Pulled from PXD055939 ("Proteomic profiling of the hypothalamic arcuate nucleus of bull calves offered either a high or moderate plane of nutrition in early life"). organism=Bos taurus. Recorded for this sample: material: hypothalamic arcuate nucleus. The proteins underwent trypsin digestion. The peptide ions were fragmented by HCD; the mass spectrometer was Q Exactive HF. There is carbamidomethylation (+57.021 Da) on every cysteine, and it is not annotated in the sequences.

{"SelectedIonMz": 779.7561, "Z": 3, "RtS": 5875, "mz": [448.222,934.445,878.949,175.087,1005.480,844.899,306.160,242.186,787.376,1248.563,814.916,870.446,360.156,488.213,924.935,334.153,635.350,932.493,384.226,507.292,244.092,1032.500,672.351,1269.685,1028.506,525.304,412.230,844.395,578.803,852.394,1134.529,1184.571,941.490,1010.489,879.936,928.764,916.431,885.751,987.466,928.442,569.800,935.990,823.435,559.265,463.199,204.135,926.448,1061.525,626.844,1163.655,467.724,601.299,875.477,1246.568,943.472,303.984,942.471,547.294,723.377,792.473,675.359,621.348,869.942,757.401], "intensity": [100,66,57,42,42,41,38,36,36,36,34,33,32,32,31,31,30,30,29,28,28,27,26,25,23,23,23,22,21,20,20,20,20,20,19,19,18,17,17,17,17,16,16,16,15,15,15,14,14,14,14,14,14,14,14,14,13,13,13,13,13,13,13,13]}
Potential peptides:
- GPTVGLPGISVQGLEGSLQVPGM[Oxidation]K, 90%
Formula: C102H173N27O33S
Theoretical neutral mass: 2336.2410 Da
Share of listed intensity explained: 21%
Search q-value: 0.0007
Protein match: AHNAK nucleoprotein (AHNAK, A0A3Q1NE82)
Taxon: Bos taurus
Observed mass: 2336.246 Da
Residues whose order the peaks leave open: G1-G5, P7-I9, S10-G13, S17-L18, P21-K24
Fragment ions:
448.222	y4
547.294	y5 +V
675.359	y6 +Q
875.477	y8 +SL
932.493	y9 +G
1061.525	y10 +E
412.230	b5
525.304	b6 +L
792.473	b9 +PGI
1163.655	b13
578.803	y11-H2O++
507.292	b6-H2O
384.226	a5